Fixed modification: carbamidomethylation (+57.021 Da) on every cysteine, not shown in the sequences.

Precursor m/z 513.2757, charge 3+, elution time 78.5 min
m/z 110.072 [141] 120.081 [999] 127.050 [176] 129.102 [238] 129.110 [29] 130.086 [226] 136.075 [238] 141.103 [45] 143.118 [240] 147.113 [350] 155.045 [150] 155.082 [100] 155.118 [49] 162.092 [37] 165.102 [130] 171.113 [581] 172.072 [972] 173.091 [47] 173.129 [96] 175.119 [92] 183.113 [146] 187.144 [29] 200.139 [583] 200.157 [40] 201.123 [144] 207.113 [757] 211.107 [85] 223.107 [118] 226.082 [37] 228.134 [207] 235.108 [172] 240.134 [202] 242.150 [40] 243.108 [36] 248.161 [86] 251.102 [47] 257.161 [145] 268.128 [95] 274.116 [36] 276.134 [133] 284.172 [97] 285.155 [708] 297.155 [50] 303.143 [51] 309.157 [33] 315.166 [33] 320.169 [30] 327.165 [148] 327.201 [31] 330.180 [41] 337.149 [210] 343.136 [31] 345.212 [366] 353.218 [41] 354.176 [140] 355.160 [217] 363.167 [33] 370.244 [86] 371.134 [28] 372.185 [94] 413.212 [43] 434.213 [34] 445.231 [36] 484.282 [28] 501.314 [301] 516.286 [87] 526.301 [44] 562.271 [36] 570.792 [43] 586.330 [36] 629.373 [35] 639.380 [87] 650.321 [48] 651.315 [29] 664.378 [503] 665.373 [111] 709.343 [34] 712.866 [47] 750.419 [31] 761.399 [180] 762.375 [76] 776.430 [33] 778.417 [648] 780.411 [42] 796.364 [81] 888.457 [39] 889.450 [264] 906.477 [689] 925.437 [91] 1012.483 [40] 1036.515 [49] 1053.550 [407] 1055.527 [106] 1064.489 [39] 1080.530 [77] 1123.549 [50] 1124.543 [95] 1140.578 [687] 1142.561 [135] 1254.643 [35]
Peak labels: 147.113 y1, 248.161 y2, 345.212 y3, 501.314 y4, 664.378 y5, 778.417 y6, 906.477 y7, 1053.550 y8, 1140.578 y9, 570.792 y9(2+), 712.866 y12(2+), 171.113 b2, 285.155 b3, 129.102 y1-H2O, 130.086 y1-NH3, 327.201 y3-H2O, 484.282 y4-NH3, 761.399 y6-NH3, 889.450 y7-NH3, 445.231 y7-NH3(2+), 1036.515 y8-NH3, 1123.549 y9-NH3, 268.128 b3-NH3, 143.118 a2, 257.161 a3, 172.072 internal GN, 173.129 internal LS-CO, 183.113 internal LS-H2O, 200.139 internal NL-CO, 201.123 internal LS, 207.113 internal SF-CO, 228.134 internal NL, 235.108 internal SF, 243.108 internal QN, 276.134 internal FQ, 297.155 internal NLS-H2O, 315.166 internal NLS, 320.169 internal YR, 363.167 internal SFQ, 372.185 internal GNLS, 434.213 internal NYR, 562.271 internal QNYR, 120.081 Imm-F, 136.075 Imm-Y
ID: IGNLSFQNYRPTK
Assignment confidence: 99%
Elemental formula: C69H108N20O20
Calculated monoisotopic mass: 1536.8049 Da
Order taken from the database: none

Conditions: Sample organism: Glycine max. Recorded for this sample: material: leaf; setting: growth chamber, vermiculite; time: 28 days after planting. Digest: trypsin. Data were collected on Q Exactive HF.